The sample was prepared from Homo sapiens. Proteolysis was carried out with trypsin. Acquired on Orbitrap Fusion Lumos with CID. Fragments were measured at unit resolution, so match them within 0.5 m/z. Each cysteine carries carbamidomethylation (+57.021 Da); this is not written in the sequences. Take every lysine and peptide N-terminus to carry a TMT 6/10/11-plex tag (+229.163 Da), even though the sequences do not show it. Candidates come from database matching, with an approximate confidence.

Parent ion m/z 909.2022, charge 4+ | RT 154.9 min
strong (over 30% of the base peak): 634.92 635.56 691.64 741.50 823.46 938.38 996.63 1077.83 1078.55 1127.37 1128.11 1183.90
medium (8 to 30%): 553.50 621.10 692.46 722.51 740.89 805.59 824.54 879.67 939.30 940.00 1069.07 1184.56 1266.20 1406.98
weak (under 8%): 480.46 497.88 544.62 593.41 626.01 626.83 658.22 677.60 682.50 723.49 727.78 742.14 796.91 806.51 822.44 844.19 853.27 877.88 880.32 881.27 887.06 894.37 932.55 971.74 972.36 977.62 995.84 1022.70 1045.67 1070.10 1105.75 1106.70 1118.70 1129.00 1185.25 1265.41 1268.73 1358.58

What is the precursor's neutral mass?
3632.780 Da, obtained as 4 × (m/z − 1.00728).

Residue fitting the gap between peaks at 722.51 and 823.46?
Observed difference: 100.95. Matching residue: threonine (T). Residue mass: 101.05.

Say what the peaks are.
1077.83 (y18²⁺); 1183.90 (y20²⁺); 480.46 (b2); 593.41 (b3); 722.51 (b4); 823.46 (b5); 977.62 (b7); 1105.75 (b8); 553.50 (b8²⁺); 1268.73 (b9); 634.92 (b9²⁺); 691.64 (b10²⁺); 740.89 (b11²⁺); 822.44 (b12²⁺); 879.67 (b13²⁺); 805.59 (b5-H2O); 1266.20 (b20-H2O²⁺); 1127.37 (y19²⁺ or b18-H2O²⁺); 723.49 (b4 iso1); 806.51 (b5-H2O iso1); 824.54 (b5 iso1); 1106.70 (b8 iso1)

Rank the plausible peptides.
{"HLLETPGQYLVYNGDLVEYDADHM(ox)AQLQR": "99%"}

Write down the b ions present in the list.
b2, b3, b4, b5, b7, b8, b9, b10, b11, b12 and b13.